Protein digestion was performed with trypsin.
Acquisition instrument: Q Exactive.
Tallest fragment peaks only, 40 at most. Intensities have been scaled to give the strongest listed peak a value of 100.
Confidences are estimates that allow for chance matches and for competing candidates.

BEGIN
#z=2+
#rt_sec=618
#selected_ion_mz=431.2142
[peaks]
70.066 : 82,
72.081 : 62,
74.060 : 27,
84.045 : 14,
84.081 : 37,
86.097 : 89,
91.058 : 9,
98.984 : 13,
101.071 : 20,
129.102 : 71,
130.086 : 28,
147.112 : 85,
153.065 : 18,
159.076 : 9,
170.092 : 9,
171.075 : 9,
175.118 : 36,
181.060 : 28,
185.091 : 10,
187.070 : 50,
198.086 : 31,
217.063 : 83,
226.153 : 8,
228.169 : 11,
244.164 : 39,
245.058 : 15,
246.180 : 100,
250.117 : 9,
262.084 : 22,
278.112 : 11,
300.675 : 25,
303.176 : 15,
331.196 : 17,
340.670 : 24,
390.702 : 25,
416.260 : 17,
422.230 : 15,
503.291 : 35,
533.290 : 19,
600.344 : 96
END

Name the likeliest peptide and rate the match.
M[Oxidation]NPSLQR
How sure: near certain, 99%

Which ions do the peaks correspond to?
70.066 Imm-P | 84.045 Imm-Q-NH3 | 86.097 Imm-L/I | 101.071 Imm-Q | 175.118 y1 | 198.086 b2-CH4SO | 245.058 b2-NH3 | 262.084 b2 | 300.675 y5^2 | 303.176 y2 | 416.260 y3 | 503.291 y4 | 600.344 y5